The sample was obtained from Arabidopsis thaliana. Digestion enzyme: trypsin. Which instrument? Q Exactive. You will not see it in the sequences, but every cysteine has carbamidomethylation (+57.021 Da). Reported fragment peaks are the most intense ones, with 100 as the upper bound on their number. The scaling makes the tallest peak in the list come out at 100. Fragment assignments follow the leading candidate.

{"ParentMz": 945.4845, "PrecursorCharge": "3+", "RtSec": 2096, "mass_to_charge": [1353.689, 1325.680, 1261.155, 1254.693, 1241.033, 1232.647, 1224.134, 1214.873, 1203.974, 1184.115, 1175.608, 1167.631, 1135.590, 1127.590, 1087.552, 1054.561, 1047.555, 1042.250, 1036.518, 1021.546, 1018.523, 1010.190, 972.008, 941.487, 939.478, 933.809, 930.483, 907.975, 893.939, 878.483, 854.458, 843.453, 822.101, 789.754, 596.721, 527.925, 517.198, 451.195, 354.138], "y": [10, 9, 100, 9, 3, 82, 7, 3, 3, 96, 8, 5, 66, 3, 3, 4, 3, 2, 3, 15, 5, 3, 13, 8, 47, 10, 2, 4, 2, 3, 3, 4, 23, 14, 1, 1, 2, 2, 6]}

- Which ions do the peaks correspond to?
  y6: 854.458
y7 +S: 941.487
y8 +I: 1054.561
y9 +I: 1167.631
y10 +S: 1254.693
y13^2 +RFQ: 843.453
y14^2 +E: 907.975
y15^2 +Q: 972.008
y16^2 +V: 1021.546
y18^2 +PM: 1135.590
y19^2 +P: 1184.115
y20^2 +P: 1232.647
y21^2 +G: 1261.155
y23^2 +GQ: 1353.689
y19-NH3^2: 1175.608
y20-NH3^2: 1224.134
b4-NH3: 354.138
b5-NH3: 451.195
precursor-H2O^3: 939.478

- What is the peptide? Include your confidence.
  1. QGQGPPPMVQERFQSIISQLFQYR (near certain, 99%)

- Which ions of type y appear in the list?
  y6, y7, y8, y9, y10, y13, y14, y15, y16, y18, y19, y20, y21 and y23.

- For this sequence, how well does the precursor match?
  The expected m/z is 945.4851, making the error -0.6 ppm.

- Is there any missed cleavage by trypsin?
  1, namely after R12.

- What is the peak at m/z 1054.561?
  Assignment for m/z 1054.561: y8, i.e. the last 8 residues (ISQLFQYR), charge 1+.